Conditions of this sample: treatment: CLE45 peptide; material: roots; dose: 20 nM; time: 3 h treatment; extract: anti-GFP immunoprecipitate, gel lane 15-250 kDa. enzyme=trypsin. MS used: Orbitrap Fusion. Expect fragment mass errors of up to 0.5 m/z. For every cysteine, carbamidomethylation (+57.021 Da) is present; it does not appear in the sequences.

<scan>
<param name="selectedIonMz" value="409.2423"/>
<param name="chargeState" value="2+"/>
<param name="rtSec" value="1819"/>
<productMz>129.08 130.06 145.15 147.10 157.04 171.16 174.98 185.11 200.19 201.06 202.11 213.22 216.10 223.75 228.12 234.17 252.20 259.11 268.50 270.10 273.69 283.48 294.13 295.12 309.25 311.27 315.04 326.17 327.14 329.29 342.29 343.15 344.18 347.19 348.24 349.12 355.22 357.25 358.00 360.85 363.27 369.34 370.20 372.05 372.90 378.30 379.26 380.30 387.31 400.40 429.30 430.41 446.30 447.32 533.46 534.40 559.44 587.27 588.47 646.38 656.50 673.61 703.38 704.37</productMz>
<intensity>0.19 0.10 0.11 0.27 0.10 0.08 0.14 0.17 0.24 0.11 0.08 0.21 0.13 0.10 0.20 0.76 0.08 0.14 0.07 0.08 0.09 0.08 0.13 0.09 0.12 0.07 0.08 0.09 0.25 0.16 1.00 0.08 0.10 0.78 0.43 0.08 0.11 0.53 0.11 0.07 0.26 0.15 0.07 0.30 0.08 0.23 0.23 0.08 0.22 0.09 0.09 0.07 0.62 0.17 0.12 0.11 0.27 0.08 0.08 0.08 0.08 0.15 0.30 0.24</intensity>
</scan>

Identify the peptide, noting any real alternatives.
GSNIVLSK - confident, 99%

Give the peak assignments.
| m/z | ion |
|---|---|
| 129.08 | y1-H2O |
| 145.15 | b2 |
| 147.10 | y1 |
| 216.10 | y2-H2O |
| 223.75 | y4(2+) |
| 234.17 | y2 |
| 259.11 | b3 |
| 347.19 | y3 |
| 372.05 | b4 |
| 372.90 | b4 13C |
| 400.40 | prec-H2O(2+) |
| 429.30 | y4-NH3 |
| 446.30 | y4 |
| 447.32 | y4 13C |
| 559.44 | y5 |

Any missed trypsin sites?
Zero.

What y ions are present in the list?
y1, y2, y3, y4 and y5.